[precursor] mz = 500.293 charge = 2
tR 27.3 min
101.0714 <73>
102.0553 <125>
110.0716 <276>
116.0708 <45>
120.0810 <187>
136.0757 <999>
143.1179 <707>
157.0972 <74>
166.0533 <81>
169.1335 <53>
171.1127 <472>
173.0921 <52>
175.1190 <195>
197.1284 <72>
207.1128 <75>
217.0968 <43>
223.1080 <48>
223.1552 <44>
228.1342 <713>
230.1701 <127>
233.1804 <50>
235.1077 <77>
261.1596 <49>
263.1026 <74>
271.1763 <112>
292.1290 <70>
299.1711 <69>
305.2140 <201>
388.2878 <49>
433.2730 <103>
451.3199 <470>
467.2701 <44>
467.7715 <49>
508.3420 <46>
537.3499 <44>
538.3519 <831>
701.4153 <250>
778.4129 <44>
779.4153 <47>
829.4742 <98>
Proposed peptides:
- AVGAYSK[TMTpro] (prob. 95%)
PTMs: a TMTpro tag on K7
Elemental formula: C39[13C]7H75N9[15N]2O13
Monoisotopic mass: 998.5721 Da
Matched intensity: 72%
Bonds covered: 5 of 6
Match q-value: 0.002
From protein: Protease 1 (P15636)
Species: Achromobacter lyticus
Marked peaks: 451.32 = y1, 538.35 = y2, 701.42 = y3, 829.47 = y5, 171.11 = b2, 228.13 = b3, 299.17 = b4, 143.12 = a2, 271.18 = a4, 157.10 = internal-VG, 207.11 = internal-AY-CO, 235.11 = internal-AY, 292.13 = internal-GAY, 136.08 = imm Y, 305.21 = whole tag

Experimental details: Sample species: Homo sapiens. Recorded for this sample: strain: PC3; fraction: 18. Proteins were digested with trypsin. Note that the data were acquired on Q Exactive with HCD fragmentation.